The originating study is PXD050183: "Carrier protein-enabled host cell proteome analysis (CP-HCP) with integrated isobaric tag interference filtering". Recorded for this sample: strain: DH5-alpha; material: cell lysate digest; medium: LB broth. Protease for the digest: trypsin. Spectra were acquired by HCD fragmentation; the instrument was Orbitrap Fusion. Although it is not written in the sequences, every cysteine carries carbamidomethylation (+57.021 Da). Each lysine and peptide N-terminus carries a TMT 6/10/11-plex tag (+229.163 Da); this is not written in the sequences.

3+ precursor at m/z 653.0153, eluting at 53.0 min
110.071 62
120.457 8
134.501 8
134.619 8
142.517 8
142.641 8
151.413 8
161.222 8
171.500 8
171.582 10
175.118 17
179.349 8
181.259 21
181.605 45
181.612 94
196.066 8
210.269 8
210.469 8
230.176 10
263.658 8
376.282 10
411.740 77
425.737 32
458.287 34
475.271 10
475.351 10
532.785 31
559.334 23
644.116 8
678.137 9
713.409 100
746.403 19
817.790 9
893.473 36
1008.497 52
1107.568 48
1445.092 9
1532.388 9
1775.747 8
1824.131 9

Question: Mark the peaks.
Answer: y1 +R (175.118); y6 (746.403); y7 +F (893.473); y8 +D (1008.497); y9 +V (1107.568); b2 +ID (458.287); b3 +T (559.334); b5 +PG (713.409); b6 2+ +H (425.737); b7 2+ +V (475.271); b8 2+ +D (532.785); imm(H) (110.071)

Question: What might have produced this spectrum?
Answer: IDTPGHVDFTIEVER
Probability correct: 99%

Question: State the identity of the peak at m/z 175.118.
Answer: m/z 175.118 corresponds to y1, i.e. the last residue (R), charge 1+.